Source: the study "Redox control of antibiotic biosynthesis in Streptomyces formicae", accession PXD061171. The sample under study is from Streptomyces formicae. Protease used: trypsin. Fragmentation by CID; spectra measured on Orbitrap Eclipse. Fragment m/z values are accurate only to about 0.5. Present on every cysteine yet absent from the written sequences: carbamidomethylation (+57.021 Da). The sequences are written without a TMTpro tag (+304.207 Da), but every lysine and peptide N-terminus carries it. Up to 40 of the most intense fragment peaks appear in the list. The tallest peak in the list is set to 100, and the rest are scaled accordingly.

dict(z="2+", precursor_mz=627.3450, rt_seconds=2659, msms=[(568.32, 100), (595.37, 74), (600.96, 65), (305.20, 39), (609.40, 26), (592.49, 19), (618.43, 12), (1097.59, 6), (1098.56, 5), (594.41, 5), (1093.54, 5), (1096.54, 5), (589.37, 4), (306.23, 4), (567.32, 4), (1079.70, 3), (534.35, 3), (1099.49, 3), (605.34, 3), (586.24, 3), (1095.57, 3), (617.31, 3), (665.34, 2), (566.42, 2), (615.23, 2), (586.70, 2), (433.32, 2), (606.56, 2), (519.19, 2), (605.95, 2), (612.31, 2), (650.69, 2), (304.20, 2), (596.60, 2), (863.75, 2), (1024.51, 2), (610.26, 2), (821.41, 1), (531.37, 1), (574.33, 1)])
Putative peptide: QGVPTYER (98%)
Modifications: only the fixed ones | Elemental formula: C49[13C]7H89N13[15N]2O17 | Explained intensity: 29% | Bond coverage: 4 of 7 | Precursor neutral mass: 1252.675 Da
Peak assignments: y2 at 304.20; y4 at 568.32; y5 at 665.34; b3 at 589.37; b7 at 1079.70; parent-H2O(2+) at 618.43